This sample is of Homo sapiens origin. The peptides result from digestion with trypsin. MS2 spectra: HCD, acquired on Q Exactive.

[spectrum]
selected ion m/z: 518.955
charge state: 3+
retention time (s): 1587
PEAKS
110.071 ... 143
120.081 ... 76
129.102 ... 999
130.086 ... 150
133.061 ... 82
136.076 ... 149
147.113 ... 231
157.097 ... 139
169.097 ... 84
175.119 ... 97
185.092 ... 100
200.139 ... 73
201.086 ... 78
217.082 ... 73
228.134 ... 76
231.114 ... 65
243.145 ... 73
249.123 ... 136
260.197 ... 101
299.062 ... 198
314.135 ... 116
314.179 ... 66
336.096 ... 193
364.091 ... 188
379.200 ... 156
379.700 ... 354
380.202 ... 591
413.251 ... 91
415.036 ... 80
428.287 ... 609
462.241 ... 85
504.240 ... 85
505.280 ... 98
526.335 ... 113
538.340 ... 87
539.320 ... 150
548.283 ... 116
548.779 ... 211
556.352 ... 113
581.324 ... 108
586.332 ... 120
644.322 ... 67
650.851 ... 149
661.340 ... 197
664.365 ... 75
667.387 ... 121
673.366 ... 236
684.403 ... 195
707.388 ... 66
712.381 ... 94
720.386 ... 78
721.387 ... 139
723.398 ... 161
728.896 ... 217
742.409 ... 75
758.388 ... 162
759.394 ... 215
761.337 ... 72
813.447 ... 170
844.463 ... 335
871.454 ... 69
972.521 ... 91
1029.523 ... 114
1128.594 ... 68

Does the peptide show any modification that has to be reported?
No, there is none to report.

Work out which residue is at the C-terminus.
K (lysine).

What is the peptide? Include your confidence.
{"INKAVSEEQQPALK": 0.99}

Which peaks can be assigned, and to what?
129.102 (y1-H2O) | 428.287 (y4) | 147.113 (y1) | 684.403 (y6) | 813.447 (y7) | 539.320 (y5-NH3) | 130.086 (y1-NH3) | 721.387 (y13++) | 1029.523 (y9) | 526.335 (b5) | 260.197 (y2) | 712.381 (y13-H2O++) | 413.251 (int(NKAV)) | 228.134 (b2) | 742.409 (b7) | 664.365 (y12++) | 200.139 (a2) | 871.454 (b8) | 1128.594 (y10)

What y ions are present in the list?
y1, y2, y4, y6, y7, y9, y10, y12 and y13.

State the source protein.
ATP-binding cassette sub-family F member 1 (ABCF1, Q8NE71), residues 161 to 174.

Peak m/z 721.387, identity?
The m/z 721.387 peak is y13++, meaning the last 13 residues (NKAVSEEQQPALK), charge 2+.